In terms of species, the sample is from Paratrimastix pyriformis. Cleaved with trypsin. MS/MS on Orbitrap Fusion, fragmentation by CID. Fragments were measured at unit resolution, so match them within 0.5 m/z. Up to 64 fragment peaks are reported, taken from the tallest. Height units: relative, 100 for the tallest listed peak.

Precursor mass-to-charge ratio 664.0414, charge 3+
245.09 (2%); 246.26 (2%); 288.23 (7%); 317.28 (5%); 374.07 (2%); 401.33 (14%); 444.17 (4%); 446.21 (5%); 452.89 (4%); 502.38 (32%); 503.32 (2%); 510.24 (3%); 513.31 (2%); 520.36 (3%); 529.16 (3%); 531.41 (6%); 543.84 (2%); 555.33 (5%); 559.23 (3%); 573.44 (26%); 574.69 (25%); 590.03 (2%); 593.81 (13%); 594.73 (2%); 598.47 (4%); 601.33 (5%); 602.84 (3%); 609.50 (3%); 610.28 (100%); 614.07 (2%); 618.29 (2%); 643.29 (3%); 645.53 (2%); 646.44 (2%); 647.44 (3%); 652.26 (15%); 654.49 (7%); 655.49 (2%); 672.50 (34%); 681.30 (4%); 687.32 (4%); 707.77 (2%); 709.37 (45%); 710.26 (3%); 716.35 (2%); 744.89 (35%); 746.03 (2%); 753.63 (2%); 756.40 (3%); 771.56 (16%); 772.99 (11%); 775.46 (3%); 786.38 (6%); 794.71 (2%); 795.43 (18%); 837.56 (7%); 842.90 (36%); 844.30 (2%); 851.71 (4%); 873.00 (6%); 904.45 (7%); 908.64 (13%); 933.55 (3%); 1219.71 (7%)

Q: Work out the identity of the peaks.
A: 288.23 = y2; 401.33 = y3; 502.38 = y4; 573.44 = y5; 672.50 = y6; 771.56 = y7; 531.41 = b3; 775.46 = b5; 904.45 = b6; 574.69 = b8++; 1219.71 = b9; 610.28 = b9++; 709.37 = b11++; 744.89 = b12++; 795.43 = b13++; 908.64 = b15++; 555.33 = y5-H2O; 654.49 = y6-H2O; 753.63 = y7-H2O; 601.33 = b9-H2O++; 842.90 = b14-H2O++; 655.49 = y6-H2O M+1

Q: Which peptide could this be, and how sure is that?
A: [+229.1629]-TLSPFEDEAVVATILR
Confidence in the match: 0.99
Close rivals: none in contention